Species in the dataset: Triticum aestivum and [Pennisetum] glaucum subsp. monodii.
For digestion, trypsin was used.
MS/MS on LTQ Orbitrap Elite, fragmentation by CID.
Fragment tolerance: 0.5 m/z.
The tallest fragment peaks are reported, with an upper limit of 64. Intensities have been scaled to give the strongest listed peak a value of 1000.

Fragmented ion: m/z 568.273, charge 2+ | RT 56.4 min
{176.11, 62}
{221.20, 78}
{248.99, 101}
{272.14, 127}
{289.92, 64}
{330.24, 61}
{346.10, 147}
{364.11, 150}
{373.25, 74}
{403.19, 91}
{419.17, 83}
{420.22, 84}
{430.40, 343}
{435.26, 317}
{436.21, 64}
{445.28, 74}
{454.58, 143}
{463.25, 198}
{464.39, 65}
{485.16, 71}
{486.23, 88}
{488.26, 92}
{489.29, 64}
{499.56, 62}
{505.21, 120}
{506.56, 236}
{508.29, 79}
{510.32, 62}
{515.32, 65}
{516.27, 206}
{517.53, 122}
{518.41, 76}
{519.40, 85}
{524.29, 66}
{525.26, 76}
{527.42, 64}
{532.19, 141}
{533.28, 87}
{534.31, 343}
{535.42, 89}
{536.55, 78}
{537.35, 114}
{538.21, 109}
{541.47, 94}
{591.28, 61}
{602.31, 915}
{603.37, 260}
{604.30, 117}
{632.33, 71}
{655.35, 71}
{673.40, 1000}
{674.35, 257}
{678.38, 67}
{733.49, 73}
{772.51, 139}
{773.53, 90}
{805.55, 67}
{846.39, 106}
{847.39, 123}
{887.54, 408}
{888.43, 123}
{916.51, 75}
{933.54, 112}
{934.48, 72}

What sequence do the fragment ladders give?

Since the precursor at m/z 568.273 has charge 2+, its neutral mass is 1134.531 Da.

y ladder, read from the C-terminal end, beginning with water plus a proton (19.018):
y2 272.14: +253.12 = a gap that may be P + R (this step gives no order)
y3 373.25: +101.11 = T
y4 430.40: +57.15 = G
y6 602.31: +171.91 = a gap that may be A + T, or D + G (this step gives no order)
y7 673.40: +71.09 = A
y8 772.51: +99.11 = V
y9 887.54: +115.03 = D
End of the y ladder to MH+: 248.00 = a gap that may be F + T, or M(+15.99) + T (this step gives no order)

b series (read from the N-terminus; start 1.007, a proton):
b2 248.99: +247.98 = a gap that may be F + T, or M(+15.99) + T (this step gives no order)
b3 364.11: +115.12 = D
b4 463.25: +99.14 = V
b5 534.31: +71.06 = A
b6 591.28: +56.97 = G

From b 591.28, y 430.40 and the neutral mass: 114.87 = D

Together the steps give {247.98}DVAGDGT{253.12}, with each open stretch written as its mass.

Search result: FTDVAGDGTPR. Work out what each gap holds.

The gap of 247.98 is FT, calculated 248.116.
The gap of 253.12 is PR, calculated 253.154.
Calculated mass 1134.531 Da; observed 1134.531 Da.

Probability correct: 99%
Ion assignments: y7 (673.40), y6 (602.31), y9 (887.54), y4 (430.40), b5 (534.31), a4 or y9-H2O++ (435.26), y6 isotope (603.37), y7 isotope (674.35), b5-H2O (516.27), b4 (463.25), b3 (364.11), b3-H2O (346.10), y8 (772.51), y2 (272.14), y9 isotope (888.43), b9-H2O (846.39), b2 (248.99), y8 isotope (773.53), b5 isotope (535.42), a2 (221.20), b4-H2O (445.28), y3 (373.25), y7-H2O (655.35), a7 (678.38), b4 isotope (464.39), y5-H2O (527.42), b6 (591.28)